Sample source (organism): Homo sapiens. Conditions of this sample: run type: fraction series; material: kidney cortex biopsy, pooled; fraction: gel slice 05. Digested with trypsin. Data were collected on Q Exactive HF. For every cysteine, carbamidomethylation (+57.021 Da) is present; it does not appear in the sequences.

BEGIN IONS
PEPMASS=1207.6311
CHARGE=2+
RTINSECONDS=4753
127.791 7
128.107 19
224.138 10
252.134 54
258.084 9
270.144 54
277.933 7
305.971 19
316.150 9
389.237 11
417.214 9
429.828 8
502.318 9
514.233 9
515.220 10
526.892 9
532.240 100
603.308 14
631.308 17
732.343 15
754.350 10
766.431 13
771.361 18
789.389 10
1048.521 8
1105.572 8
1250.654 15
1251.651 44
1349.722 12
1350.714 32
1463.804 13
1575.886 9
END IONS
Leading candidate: (+42.01)-INFDVTGYIVGANIETYLLEK - 0.90
PTMs: acetylation on the N-terminus
Calculated monoisotopic mass: 2413.2417 Da
Mass error: +2.5 ppm
Backbone bonds with an ion: 10 of 20
Residues whose order the peaks leave open: I1-N2, G7-I9, G11-E15, T16-Y17, L19-K21
Peak annotations:
532.240  b4
252.134  b2-H2O
270.144  b2
128.107  a1
771.361  b7-H2O
631.308  b5
1250.654  y11
732.343  b6
603.308  a5
766.431  y6
1349.722  y12
389.237  y3
515.220  b4-NH3
502.318  y4
417.214  b3
514.233  b4-H2O
316.150  int. DVT
1105.572  y9-NH3